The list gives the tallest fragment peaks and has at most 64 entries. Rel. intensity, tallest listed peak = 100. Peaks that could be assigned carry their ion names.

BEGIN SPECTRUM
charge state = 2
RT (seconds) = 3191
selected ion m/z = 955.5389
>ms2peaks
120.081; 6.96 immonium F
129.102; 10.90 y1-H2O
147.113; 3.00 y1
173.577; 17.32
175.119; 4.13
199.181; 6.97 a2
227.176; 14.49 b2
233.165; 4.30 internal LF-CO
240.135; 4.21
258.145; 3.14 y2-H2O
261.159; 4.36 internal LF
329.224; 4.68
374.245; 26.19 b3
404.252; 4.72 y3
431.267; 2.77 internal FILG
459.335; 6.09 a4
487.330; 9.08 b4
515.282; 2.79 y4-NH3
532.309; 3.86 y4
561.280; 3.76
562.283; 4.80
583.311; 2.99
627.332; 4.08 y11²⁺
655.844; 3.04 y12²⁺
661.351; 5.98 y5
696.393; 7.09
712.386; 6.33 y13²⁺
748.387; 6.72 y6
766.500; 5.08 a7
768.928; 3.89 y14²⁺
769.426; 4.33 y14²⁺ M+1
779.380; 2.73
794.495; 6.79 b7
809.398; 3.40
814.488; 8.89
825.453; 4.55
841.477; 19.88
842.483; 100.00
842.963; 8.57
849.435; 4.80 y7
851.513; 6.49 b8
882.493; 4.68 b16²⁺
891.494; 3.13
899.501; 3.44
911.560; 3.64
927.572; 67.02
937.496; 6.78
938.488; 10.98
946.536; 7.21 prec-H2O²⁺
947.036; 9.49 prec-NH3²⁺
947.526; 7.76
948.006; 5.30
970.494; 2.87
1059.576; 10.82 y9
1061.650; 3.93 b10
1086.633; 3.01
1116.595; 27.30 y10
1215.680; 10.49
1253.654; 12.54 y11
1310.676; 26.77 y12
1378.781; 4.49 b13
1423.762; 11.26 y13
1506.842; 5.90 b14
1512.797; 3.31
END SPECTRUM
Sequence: LLFILGHGPLTSEQKEK, 99%
PTMs: none
Bonds covered: 13 of 16
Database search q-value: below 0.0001
Protein match: Odorant-binding protein 1a (Obp1a, Q9D3H2)
Position in protein: 121-137
Taxon: Mus musculus
Neutral mass: 1909.063 Da

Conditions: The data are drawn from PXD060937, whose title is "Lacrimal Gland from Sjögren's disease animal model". The origin of the sample is Mus musculus. Sample conditions: material: lacrimal gland; strain: BALB/c; health: healthy control; time: 38 weeks of age; extract: urea lysate, S-Trap tryptic digest. The proteins had been digested by trypsin. Run on Orbitrap Fusion ETD, fragmented with HCD.